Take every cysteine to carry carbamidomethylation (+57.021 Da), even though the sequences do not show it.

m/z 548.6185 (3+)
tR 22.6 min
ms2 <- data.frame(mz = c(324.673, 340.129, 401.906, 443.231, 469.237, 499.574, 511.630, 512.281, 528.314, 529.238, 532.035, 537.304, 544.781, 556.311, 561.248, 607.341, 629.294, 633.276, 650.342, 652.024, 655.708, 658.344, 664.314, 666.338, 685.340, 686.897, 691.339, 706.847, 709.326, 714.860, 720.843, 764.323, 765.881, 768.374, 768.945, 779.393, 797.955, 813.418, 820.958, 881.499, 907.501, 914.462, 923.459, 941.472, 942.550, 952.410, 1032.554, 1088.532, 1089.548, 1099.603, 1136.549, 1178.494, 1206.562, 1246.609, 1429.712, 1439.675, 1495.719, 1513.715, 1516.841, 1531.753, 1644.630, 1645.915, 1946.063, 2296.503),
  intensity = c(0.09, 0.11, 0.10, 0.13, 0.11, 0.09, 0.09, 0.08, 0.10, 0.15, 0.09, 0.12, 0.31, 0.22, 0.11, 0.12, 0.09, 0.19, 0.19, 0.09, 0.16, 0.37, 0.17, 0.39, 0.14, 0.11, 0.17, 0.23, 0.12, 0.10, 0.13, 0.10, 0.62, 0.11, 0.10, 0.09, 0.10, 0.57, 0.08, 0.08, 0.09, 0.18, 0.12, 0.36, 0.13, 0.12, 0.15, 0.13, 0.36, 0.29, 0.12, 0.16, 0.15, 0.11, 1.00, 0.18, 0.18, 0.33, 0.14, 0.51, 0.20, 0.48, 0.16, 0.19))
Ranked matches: {"ITNNLFQFEFKDK": 0.99}
PTMs: none | Molecular formula: C77H114N18O22 | Monoisotopic mass: 1642.8355 Da | Precursor error: -1.1 ppm | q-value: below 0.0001 | Neutral mass: 1642.834 Da | Order not shown by the fragments: F10-K13
Peak labels: 324.673 (y5-H2O++); 443.231 (b4); 528.314 (a5); 537.304 (y4); 544.781 (y8++); 556.311 (b5); 658.344 (y10++); 666.338 (y5); 706.847 (y11-NH3++); 765.881 (y12++); 813.418 (y6); 923.459 (y7-H2O); 941.472 (y7); 1088.532 (y8); 1089.548 (b9-H2O); 1429.712 (y11); 1513.715 (y12-NH3)

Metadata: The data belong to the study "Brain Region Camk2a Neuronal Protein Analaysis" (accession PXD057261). Species of origin: Mus musculus. The sample: extract: BONCAT-labelled protein enrichment (DBCO beads). Proteins were subjected to digestion with trypsin. The spectra were recorded on timsTOF Pro.